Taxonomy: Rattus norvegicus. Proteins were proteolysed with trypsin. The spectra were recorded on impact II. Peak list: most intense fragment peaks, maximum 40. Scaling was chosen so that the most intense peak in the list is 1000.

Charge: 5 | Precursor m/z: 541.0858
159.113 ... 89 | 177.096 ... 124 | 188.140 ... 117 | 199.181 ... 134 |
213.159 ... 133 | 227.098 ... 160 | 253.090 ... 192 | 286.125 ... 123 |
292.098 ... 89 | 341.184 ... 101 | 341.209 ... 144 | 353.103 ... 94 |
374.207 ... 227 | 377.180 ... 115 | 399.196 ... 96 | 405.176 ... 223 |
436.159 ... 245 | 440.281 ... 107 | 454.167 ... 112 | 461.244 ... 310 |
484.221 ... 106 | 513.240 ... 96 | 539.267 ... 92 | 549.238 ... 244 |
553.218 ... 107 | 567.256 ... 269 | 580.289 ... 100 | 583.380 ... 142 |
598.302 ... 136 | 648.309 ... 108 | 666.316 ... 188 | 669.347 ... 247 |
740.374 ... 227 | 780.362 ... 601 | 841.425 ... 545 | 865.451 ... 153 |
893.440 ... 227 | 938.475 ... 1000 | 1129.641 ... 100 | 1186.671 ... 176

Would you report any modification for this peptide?
No, none to report.

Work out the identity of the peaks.
y4 (374.207) | y5 +S (461.244) | y6 +H (598.302) | y7 +A (669.347) | y8 +A (740.374) | y9 +T (841.425) | y10 +P (938.475) | b2 +DH (253.090) | b5 +GGS (454.167) | b6 +I (567.256) | b7 +V (666.316) | b8 +N (780.362) | b9 +I (893.440) | y6-H2O (580.289) | b3-H2O (292.098) | b5-H2O (436.159) | b6-H2O (549.238) | b7-H2O (648.309) | a9 (865.451) | int(IV) (213.159) | int(LNNG) (399.196) | int(IVNI) (440.281)

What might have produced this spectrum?
DHGGSIVNIIVLLNNGFPTAAHSGAAR (99%)

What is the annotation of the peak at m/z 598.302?
The ion observed at m/z 598.302 is y6. It represents the last 6 residues (HSGAAR), charge 1+.